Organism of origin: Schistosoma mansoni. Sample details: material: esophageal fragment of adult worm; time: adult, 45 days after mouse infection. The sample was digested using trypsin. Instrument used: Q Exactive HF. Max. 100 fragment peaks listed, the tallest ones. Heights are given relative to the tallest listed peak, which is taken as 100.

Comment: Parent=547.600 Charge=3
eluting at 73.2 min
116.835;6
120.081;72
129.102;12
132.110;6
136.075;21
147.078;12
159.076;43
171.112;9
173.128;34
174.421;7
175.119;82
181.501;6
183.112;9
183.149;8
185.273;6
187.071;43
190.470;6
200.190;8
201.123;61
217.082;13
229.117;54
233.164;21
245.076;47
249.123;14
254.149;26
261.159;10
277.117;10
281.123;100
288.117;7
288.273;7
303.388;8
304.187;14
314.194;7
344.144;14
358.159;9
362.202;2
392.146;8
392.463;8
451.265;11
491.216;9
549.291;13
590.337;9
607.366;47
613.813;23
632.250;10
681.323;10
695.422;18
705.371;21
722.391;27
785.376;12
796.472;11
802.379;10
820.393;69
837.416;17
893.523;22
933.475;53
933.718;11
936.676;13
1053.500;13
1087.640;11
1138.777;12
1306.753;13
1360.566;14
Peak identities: y1 (175.12) | y4 (607.37) | y4^2 (304.19) | y5 (722.39) | y6 (837.42) | y8^2 (549.29) | y9^2 (613.81) | y12^2 (785.38) | b2 (187.07) | y2-17 (314.19) | y4-17 (590.34) | y5-17 (705.37) | y6-17 (820.39) | y7-17 (933.48) | a2 (159.08) | int DL-28 (201.12) | int DE-28 (217.08) | int DL (229.12) | int FI-28 (233.16) | int DE (245.08) | int EF-28 (249.12) | int FI (261.16) | int EF (277.12) | int DLD (344.14) | int LDE (358.16) | int DEF (392.15) | int FIDD (491.22) | F immonium (120.08) | Y immonium (136.08)
Sequence: ADLDEFIDDYLRR (0.99)
Modified residues: none | Calculated mass: 1639.7842 Da | Share of listed intensity explained: 64% | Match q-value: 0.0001 | Source protein: Innexin (inx, G4V7R3) | Taxon: Schistosoma mansoni | Precursor neutral mass: 1639.778 Da